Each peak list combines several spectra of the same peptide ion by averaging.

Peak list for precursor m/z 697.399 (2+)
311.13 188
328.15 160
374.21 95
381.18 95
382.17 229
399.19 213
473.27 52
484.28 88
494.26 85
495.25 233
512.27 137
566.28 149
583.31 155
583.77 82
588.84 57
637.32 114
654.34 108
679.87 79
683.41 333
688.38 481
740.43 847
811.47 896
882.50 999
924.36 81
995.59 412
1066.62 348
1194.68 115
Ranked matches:
1. QAQALAAGPLVQAR (99%)
Backbone bonds with an ion: 9 of 13 | Order not shown by the fragments: Q1-A2, P9-L10, Q12-R14
Annotated peaks:
374.21 y3 +QAR
473.27 y4 +V
683.41 y6 +PL
740.43 y7 +G
811.47 y8 +A
882.50 y9 +A
995.59 y10 +L
1066.62 y11 +A
1194.68 y12 +Q
328.15 b3 +QAQ
399.19 b4 +A
512.27 b5 +L
583.31 b6 +A
654.34 b7 +A
311.13 b3-NH3
381.18 b4-H2O
382.17 b4-NH3
494.26 b5-H2O
495.25 b5-NH3
566.28 b6-NH3
637.32 b7-NH3
484.28 a5
688.38 p-H2O++

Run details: The sample derives from Zea mays. Frag. method: CID.